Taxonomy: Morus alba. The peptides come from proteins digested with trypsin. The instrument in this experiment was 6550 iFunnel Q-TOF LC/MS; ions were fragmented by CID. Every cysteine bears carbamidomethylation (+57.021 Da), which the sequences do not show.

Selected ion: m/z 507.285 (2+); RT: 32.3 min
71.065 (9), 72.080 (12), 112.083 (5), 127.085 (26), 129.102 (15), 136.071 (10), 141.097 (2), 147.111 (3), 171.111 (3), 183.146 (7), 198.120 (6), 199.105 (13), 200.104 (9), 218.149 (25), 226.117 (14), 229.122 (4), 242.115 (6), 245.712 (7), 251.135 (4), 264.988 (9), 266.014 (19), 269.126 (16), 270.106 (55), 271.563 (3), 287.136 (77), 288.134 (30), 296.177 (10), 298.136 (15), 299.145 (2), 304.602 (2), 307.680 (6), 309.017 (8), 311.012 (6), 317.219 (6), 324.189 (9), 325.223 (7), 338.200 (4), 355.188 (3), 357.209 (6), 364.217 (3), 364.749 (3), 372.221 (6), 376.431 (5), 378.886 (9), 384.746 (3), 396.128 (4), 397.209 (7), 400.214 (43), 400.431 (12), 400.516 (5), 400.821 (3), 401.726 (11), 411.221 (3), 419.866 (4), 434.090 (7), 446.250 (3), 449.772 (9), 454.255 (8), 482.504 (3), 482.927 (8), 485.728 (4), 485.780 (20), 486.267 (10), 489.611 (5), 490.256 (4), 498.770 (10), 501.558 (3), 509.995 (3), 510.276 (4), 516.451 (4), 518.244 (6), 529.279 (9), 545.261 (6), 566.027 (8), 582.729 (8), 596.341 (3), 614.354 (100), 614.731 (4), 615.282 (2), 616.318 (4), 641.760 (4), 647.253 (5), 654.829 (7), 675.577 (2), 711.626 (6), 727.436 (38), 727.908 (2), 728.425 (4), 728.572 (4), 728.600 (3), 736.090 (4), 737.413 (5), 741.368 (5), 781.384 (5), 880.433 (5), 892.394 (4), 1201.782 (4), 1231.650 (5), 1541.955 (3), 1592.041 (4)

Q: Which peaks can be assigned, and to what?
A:
  147.111 y1
  218.149 y2
  317.219 y3
  614.354 y6
  307.680 y6^2+
  727.436 y7
  364.217 y7^2+
  449.772 y8^2+
  287.136 b2
  400.214 b3
  129.102 y1-H2O
  596.341 y6-H2O
  269.126 b2-H2O
  270.106 b2-NH3
  372.221 a3
  498.770 precursor-NH3^2+
  397.209 int. PAEV
  411.221 int. IPAE
  72.080 immonium V

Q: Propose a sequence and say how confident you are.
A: DK(+43.01)IPAEVAK (prob. 90%)

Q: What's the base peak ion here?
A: For m/z 614.354, the assignment is y6: the last 6 residues (PAEVAK), charge 1+.

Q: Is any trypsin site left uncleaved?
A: It has none.